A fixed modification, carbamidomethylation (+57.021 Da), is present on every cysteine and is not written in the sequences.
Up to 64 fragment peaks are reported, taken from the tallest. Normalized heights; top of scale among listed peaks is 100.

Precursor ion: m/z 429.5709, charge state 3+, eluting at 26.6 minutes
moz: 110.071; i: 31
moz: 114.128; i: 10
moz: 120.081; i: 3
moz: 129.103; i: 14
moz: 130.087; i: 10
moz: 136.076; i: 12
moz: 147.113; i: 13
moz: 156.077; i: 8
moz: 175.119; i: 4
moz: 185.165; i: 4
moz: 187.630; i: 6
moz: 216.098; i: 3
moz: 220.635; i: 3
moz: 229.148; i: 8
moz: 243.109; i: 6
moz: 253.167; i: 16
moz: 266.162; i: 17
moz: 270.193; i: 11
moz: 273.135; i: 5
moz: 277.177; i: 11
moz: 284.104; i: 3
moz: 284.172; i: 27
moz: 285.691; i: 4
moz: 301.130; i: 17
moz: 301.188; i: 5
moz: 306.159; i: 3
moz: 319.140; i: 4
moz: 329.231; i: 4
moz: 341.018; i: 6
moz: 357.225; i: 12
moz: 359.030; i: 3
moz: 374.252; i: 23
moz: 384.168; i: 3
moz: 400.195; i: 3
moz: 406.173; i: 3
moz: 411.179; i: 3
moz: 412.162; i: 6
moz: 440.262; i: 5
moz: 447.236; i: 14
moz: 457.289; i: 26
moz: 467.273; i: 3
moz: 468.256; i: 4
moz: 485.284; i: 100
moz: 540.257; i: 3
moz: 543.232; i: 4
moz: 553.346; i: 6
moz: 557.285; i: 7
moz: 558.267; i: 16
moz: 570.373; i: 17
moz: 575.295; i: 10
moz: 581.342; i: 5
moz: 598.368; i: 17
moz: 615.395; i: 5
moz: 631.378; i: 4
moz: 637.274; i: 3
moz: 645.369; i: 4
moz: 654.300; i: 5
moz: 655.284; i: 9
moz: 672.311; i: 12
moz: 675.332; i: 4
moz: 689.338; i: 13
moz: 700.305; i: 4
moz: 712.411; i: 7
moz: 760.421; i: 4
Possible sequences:
1. LRSQLNQYHK (high, 99%)
Mods: none | Chemical formula: C56H91N19O16 | Calculated mass: 1285.6891 Da | Precursor error: +1.4 ppm | Backbone bonds with an ion: 8 of 9 | Neutral mass: 1285.691 Da
Peaks accounted for: imm. H 110.07, y1-H2O+ 129.10, y1-NH3+ 130.09, imm. Y 136.08, y1+ 147.11, internal SQ 216.10, internal NQ 243.11, b2-NH3+ 253.17, y2-H2O+ 266.16, b2+ 270.19, internal YH-CO 273.14, y2+ 284.17, internal YH 301.13, a3+ 329.23, b3+ 357.23, internal NQY 406.17, y3+ 447.24, a4+ 457.29, b4-H2O+ 467.27, b4-NH3+ 468.26, b4+ 485.28, internal NQYH 543.23, y4-H2O+ 557.29, y4-NH3+ 558.27, a5+ 570.37, y4+ 575.30, b5-NH3+ 581.34, b5+ 598.37, y5-NH3+ 672.31, y5+ 689.34, b6+ 712.41

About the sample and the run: Source species: Homo sapiens. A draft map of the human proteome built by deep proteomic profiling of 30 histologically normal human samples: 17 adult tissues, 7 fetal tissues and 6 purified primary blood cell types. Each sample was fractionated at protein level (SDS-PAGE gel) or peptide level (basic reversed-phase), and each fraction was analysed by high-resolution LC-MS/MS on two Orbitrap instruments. Sample conditions: clinical group: histologically normal; time: adult; material: rectum; extract: basic reversed-phase peptide fractionation; method: basic reversed-phase fractionation, LTQ Orbitrap Elite; fraction: 03. Cleavage enzyme: trypsin. Dissociation method: HCD.